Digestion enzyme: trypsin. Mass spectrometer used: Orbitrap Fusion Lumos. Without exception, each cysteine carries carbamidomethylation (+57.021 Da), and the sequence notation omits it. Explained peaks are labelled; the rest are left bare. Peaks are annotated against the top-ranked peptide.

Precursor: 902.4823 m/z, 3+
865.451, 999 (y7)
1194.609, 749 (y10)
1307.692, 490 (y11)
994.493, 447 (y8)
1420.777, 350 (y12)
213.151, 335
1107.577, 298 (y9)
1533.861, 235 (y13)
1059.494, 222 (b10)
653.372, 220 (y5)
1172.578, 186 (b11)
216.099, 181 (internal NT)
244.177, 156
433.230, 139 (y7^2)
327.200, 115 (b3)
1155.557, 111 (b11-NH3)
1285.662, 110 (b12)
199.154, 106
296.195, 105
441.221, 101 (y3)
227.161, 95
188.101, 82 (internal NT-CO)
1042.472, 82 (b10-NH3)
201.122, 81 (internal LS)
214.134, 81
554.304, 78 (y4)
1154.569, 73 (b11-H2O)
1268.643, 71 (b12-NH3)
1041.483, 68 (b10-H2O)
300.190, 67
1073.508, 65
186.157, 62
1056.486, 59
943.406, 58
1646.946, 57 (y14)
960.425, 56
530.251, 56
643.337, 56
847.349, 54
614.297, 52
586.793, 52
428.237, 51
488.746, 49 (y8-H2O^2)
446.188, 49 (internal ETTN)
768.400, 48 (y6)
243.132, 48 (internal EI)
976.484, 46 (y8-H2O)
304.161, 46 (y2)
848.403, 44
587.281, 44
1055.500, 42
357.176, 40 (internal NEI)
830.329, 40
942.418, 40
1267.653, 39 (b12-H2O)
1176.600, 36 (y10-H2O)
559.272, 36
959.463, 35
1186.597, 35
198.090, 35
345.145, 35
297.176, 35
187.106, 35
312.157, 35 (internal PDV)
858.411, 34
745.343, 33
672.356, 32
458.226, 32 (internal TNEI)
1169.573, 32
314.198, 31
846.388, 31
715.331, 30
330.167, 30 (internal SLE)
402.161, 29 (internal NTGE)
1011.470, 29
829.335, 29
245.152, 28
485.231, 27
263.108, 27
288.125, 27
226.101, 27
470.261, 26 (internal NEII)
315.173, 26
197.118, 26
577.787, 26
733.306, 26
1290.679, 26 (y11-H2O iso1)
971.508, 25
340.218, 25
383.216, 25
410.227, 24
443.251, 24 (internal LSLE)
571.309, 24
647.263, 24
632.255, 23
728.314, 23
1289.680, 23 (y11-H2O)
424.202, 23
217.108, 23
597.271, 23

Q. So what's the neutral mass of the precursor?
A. It comes to 2704.425 Da, via (m/z − 1.00728) × 3.

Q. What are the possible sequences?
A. IVNTGETTNEIIILSLEPDVIHER (99%)

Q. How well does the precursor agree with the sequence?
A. The calculated value is m/z 902.4834, and the resulting error is -1.2 ppm.

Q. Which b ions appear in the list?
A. b3, b10, b11 and b12.

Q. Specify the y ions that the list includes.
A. y2, y3, y4, y5, y6, y7, y8, y9, y10, y11, y12, y13 and y14.